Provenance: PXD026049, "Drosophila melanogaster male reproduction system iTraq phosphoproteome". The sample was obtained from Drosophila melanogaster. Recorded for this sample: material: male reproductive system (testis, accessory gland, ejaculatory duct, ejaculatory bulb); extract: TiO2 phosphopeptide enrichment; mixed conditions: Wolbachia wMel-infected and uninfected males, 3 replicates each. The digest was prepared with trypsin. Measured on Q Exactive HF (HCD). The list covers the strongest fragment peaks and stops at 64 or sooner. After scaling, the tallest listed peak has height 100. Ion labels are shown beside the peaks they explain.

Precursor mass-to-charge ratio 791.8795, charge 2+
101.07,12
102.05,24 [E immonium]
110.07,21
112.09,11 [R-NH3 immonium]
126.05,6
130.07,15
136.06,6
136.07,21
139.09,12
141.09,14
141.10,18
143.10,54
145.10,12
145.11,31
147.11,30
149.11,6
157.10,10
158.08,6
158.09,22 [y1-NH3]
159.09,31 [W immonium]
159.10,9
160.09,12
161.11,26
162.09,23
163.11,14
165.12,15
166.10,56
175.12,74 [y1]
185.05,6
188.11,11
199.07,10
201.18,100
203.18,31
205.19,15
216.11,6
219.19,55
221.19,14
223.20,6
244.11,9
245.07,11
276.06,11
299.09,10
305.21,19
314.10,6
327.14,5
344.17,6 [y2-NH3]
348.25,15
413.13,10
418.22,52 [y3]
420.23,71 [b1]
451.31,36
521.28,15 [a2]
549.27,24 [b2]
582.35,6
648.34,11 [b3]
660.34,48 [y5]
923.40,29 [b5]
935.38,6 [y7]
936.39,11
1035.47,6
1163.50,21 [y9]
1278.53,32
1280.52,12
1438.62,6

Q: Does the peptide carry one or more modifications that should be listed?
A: Yes. On the peptide: an iTRAQ 8-plex tag on the N-terminus and carbamidomethylation on C4.

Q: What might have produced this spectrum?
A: [iTRAQ8plex]-DEVC[Carbamidomethyl]DIEGWR
How sure: 0.98

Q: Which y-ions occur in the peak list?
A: y1, y3, y5, y7 and y9.

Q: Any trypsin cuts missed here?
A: It has none.

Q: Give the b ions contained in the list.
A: b1, b2, b3 and b5.